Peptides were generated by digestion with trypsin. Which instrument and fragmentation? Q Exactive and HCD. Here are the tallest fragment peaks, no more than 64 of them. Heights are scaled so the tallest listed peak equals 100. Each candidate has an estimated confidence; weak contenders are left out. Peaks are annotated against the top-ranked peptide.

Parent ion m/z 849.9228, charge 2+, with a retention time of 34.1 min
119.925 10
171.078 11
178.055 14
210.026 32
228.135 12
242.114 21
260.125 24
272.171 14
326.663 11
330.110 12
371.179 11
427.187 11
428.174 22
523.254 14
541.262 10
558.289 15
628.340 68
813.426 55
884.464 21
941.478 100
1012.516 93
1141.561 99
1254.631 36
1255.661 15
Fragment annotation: 171.078 b2-H2O, 228.135 NL internal, 242.114 b3-H2O, 260.125 b3, 272.171 y2, 427.187 b5-H2O, 428.174 b5-NH3, 541.262 b6-NH3, 558.289 b6, 628.340 y6, 813.426 y8, 884.464 y9, 941.478 y10, 1012.516 y11, 1141.561 y12, 1254.631 y13
Best hit: TSAANLEAGAGQPTSAPR (99%)
Modified residues: none
Molecular formula: C69H115N23O27
Theoretical neutral mass: 1697.8333 Da
Precursor mass error: -1.3 ppm
Matched intensity: 84%
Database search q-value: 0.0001
Measured neutral mass: 1697.831 Da
Stretches of unproven order: T1-A3, A4-N5, G11-Q12, P13-A16, P17-R18